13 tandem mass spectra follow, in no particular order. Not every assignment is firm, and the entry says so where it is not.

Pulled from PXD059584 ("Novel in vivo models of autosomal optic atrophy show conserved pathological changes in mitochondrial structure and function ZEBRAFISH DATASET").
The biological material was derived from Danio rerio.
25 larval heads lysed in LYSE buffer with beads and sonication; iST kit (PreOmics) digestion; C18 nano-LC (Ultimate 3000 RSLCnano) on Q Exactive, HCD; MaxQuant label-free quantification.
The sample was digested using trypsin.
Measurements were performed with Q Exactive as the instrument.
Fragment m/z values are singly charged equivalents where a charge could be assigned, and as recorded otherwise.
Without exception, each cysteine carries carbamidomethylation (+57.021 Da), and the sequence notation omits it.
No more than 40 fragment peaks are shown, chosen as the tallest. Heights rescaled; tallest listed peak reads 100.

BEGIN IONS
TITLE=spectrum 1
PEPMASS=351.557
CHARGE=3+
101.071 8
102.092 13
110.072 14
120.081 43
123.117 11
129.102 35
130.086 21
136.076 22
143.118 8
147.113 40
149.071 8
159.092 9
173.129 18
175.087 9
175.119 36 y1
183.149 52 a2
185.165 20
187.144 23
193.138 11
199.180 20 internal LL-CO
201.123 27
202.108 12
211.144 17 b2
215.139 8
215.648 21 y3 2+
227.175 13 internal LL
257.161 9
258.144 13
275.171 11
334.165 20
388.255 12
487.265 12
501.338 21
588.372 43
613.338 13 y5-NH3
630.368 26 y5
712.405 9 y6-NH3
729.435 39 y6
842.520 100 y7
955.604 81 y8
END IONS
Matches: {"PLLVAEVRR": "99%"}
Formula: C47H85N15O12
Calculated mass: 1051.6502 Da
Observed mass: 1051.649 Da

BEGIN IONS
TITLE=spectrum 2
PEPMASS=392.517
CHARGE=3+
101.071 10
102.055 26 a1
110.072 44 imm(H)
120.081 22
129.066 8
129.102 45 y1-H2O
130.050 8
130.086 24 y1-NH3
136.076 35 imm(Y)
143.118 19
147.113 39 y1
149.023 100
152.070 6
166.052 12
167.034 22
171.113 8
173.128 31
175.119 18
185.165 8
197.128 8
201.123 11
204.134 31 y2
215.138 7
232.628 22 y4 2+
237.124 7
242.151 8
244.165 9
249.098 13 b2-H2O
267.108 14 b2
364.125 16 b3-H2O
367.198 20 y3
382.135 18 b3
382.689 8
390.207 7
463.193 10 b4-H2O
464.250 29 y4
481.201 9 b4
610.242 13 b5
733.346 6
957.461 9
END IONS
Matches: {"EHDVETPYGK via the M+1 peak": "99%"}
Formula: C51H75N13O19
Calculated mass: 1173.5302 Da
Observed mass: 1174.529 Da (M+1 peak)

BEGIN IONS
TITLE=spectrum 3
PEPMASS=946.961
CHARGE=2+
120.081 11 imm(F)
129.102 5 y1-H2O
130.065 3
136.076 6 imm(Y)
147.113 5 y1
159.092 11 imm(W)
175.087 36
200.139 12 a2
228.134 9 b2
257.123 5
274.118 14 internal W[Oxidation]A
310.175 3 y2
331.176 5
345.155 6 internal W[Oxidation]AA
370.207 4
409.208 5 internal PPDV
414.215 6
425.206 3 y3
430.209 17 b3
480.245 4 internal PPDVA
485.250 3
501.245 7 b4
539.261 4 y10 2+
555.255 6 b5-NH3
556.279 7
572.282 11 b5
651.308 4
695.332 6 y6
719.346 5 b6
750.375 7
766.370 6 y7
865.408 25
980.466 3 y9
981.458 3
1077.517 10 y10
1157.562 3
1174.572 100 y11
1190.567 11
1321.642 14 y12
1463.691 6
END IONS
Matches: {"NLW[Oxidation]AAFPPDVAGNVDYK": "75%"}
Observed mass: 1891.907 Da

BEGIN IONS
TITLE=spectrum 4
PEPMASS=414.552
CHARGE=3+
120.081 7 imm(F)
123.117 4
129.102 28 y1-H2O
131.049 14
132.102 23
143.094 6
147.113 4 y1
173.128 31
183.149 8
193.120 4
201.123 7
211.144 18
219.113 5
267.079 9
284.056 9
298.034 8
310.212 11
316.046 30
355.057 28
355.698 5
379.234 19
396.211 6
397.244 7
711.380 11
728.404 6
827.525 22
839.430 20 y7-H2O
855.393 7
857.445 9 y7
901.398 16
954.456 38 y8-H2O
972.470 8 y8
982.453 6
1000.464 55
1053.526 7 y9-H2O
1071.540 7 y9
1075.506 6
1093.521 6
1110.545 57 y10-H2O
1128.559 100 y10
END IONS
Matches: {"IGVDEFALLVK with a calcium ion in place of two protons (+37.947 Da) (unlocalised)": "90%"}
Observed mass: 1240.634 Da

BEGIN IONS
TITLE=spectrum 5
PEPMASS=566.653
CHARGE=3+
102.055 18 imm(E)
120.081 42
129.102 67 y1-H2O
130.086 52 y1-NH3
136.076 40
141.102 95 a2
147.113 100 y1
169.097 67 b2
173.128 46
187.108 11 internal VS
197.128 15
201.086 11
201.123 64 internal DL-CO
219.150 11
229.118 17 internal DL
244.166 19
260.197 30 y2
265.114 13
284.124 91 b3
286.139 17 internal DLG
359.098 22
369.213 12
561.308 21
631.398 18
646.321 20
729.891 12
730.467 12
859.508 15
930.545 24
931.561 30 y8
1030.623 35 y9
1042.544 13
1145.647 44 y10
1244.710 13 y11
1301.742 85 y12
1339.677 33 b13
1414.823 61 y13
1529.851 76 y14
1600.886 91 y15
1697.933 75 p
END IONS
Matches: {"PADLGVDVSSRLEVLK": "99%"}
Formula: C74H128N20O25
Calculated mass: 1696.9359 Da
Observed mass: 1696.937 Da

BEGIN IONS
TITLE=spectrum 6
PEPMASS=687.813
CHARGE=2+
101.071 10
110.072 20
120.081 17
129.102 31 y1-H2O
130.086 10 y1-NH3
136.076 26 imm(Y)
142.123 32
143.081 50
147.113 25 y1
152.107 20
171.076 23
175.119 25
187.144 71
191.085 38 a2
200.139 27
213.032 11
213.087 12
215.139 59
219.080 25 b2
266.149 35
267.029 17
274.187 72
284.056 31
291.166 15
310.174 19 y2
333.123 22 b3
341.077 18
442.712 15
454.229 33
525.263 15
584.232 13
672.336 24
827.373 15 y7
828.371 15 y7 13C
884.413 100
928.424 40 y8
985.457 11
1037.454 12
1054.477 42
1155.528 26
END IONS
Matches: {"SMNLTSSDVEYK via the M+1 peak": "90%"}
Formula: C57H92N14O23S
Calculated mass: 1372.6180 Da
Observed mass: 1373.611 Da (M+1 peak)

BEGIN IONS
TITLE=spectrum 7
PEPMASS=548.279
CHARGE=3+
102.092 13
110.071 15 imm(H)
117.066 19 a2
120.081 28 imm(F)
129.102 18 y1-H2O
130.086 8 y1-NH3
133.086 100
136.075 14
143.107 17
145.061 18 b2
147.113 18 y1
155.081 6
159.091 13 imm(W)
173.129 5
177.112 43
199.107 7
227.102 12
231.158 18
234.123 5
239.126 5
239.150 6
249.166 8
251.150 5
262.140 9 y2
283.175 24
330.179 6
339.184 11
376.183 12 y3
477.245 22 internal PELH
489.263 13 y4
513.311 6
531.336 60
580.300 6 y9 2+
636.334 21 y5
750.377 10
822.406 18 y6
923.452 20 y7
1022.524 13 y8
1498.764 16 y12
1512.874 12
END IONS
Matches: {"GSPELHVTWFLNDK": "99%"}
Formula: C76H111N19O22
Calculated mass: 1641.8151 Da
Observed mass: 1641.815 Da

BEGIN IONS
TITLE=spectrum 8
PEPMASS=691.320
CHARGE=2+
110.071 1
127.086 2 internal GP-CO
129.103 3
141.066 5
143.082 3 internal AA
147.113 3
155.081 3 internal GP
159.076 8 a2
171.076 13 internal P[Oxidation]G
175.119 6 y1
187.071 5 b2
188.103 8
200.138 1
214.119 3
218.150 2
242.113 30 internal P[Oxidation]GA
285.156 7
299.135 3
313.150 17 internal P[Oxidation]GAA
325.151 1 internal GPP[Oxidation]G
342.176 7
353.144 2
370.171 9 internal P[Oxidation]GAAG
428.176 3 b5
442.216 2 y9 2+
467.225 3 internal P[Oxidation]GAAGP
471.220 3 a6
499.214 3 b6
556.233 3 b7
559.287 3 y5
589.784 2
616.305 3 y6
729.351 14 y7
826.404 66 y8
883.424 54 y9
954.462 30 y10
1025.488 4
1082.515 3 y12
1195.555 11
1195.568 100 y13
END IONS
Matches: {"GEP[Oxidation]GAAGPP[Oxidation]GPTGER": "75%"}
Observed mass: 1380.625 Da

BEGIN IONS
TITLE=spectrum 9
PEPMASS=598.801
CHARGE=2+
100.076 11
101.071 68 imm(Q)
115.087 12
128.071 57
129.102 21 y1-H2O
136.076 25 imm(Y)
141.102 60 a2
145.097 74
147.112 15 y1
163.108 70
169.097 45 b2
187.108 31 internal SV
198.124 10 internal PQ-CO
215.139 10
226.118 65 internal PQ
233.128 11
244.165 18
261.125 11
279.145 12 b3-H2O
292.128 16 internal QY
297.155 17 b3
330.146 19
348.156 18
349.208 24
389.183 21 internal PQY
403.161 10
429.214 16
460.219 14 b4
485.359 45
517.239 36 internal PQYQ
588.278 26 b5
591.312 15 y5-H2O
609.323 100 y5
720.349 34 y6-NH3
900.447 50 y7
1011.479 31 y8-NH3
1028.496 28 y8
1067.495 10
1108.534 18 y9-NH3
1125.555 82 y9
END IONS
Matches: {"APQYQP[Oxidation]YSVK": "30%"}
Observed mass: 1195.587 Da

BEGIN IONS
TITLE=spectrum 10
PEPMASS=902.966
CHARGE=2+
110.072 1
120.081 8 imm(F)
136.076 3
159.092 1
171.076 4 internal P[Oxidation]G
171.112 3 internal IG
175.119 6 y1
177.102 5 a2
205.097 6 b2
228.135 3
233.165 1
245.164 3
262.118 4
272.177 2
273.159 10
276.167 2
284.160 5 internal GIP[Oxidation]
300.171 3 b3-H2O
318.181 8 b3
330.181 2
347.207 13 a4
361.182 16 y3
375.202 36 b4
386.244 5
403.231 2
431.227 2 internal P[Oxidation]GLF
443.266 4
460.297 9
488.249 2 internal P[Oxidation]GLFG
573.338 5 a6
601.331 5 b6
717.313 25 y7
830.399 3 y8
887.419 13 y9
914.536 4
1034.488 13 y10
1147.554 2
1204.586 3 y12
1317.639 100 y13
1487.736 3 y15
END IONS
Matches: {"GFIGIP[Oxidation]GLFGLP[Oxidation]GADGER": "35%", "GFIGIP[Oxidation]GIFGLP[Oxidation]GADGER": "35%"}
Observed mass: 1803.917 Da

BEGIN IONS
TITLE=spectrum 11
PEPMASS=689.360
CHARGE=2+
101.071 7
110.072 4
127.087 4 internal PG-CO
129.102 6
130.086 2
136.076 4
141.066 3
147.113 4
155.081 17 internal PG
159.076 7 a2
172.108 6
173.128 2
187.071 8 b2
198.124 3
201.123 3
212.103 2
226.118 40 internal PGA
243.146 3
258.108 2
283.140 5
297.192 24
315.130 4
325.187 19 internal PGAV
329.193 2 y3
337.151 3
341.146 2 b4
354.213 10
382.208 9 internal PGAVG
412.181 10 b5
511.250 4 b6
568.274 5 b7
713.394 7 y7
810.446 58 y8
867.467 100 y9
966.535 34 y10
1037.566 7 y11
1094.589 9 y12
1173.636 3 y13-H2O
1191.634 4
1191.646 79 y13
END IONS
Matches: {"GEPGAVGPP[Oxidation]GLTGPR": "70%"}
Observed mass: 1376.705 Da

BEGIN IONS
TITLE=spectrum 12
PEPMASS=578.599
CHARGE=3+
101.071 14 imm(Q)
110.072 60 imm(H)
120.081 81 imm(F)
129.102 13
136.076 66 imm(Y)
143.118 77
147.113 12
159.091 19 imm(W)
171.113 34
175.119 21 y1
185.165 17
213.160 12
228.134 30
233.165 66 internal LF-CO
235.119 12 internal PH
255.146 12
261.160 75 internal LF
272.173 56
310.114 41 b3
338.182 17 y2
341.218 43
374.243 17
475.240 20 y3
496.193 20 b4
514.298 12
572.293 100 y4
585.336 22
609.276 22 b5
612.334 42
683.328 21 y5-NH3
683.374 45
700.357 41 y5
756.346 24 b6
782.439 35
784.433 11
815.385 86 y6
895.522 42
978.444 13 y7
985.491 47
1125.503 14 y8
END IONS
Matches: {"DGHWLFYDQPHYR": "99%"}
Formula: C82H104N22O21
Calculated mass: 1732.7746 Da
Observed mass: 1732.775 Da

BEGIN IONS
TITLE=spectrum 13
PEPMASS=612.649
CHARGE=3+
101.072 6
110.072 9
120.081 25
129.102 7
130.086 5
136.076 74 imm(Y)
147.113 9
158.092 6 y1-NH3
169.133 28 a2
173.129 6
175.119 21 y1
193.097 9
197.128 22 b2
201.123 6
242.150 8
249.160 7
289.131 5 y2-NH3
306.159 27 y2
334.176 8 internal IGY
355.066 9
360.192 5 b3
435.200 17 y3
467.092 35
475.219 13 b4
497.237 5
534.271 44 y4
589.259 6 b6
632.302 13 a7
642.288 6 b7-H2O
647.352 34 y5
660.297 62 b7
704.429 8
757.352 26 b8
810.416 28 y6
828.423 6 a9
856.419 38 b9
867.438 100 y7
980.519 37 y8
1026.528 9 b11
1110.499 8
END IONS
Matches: {"PVYDGGAPVIGYLVEMR": "99%"}
Formula: C84H130N20O24S
Calculated mass: 1834.9288 Da
Observed mass: 1834.925 Da